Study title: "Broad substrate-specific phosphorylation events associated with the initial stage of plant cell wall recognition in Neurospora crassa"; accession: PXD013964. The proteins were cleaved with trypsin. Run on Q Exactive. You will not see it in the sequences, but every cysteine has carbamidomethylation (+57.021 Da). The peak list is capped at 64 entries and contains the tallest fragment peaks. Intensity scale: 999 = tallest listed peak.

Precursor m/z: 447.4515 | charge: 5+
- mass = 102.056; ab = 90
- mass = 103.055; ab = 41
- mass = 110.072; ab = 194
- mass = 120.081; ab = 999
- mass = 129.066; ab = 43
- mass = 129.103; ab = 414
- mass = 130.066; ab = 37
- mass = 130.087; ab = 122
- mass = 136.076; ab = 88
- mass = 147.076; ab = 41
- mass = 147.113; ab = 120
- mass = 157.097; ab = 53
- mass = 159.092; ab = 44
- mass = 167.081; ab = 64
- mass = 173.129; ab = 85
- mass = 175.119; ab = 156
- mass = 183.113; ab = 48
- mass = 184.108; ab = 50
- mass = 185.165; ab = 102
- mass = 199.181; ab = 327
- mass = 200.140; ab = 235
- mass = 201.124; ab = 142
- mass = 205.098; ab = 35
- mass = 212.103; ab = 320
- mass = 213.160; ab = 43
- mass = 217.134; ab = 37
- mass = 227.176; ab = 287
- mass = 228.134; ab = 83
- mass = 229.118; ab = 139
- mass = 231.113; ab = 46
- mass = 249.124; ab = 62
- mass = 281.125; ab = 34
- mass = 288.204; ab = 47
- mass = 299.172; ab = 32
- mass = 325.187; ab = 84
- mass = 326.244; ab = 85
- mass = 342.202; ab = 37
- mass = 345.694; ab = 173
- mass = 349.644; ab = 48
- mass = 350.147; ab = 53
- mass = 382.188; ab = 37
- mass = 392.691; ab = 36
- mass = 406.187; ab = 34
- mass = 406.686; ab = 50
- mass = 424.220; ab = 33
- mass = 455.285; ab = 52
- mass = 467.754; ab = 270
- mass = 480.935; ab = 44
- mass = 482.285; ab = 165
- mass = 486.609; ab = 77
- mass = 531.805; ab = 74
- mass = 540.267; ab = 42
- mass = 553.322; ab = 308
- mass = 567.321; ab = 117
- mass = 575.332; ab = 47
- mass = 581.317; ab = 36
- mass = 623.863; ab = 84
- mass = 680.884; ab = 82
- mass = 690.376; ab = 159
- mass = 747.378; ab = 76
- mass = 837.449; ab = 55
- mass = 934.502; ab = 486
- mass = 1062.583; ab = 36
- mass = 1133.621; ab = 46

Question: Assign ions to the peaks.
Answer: 102.056 (imm. E) | 110.072 (imm. H) | 120.081 (imm. F) | 129.066 (internal AG) | 175.119 (y1) | 184.108 (internal PN-CO) | 185.165 (internal IV-CO) | 199.181 (a2) | 200.140 (internal AK) | 201.124 (internal VE-CO) | 212.103 (internal PN) | 213.160 (internal IV) | 227.176 (b2) | 228.134 (internal NI) | 229.118 (internal VE) | 288.204 (y2) | 299.172 (internal NIA) | 325.187 (internal PNI) | 326.244 (b3) | 342.202 (internal IVE) | 345.694 (y6²⁺) | 382.188 (internal PFH) | 455.285 (b4) | 467.754 (y8²⁺) | 482.285 (y4) | 486.609 (y13³⁺) | 531.805 (y9²⁺) | 553.322 (y5) | 567.321 (y10²⁺) | 623.863 (y11²⁺) | 680.884 (y12²⁺) | 690.376 (y6) | 837.449 (y7) | 934.502 (y8)

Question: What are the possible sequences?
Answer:
* IIVEFSSPNIAKPFHAGHLR - very high, 99%

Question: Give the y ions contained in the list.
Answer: y1, y2, y4, y5, y6, y7, y8, y9, y10, y11, y12 and y13.

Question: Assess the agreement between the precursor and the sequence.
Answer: Computed m/z 447.4506, giving +1.9 ppm error.